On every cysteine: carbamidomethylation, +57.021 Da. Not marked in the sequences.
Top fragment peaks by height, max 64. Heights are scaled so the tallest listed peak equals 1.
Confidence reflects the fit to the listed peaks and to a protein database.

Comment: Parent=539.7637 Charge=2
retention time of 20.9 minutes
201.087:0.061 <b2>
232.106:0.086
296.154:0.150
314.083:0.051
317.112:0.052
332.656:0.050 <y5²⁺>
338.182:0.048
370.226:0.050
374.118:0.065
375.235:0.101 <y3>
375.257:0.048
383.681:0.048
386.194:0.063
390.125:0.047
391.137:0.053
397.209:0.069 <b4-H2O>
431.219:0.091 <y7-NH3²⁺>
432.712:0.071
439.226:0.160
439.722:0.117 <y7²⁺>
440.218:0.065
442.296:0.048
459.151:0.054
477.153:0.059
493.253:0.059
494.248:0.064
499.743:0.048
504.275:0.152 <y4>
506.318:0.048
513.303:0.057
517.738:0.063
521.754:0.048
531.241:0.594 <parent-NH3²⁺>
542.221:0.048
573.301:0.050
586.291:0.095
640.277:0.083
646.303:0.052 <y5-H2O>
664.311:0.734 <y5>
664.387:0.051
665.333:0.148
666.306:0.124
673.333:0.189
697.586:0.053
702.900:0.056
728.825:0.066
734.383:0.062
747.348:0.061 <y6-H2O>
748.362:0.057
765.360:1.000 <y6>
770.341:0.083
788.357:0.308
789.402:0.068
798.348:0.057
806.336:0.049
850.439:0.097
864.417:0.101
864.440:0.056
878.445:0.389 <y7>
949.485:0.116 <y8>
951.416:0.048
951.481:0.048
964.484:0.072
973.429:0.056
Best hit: EALTCELSR
Conf.: 0.98
Other possibilities: n/a
Modified residues: only the fixed ones | Formula: C43H75N13O17S | Monoisotopic mass: 1077.5125 Da | Mass error: +0.4 ppm | Share of listed intensity explained: 49%

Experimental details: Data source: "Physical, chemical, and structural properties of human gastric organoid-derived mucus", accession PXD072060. The study's record names Homo sapiens and Sus scrofa domesticus. Digestion of the proteins employed trypsin. Measurements were performed with Bruker Daltonics timsTOF series as the instrument.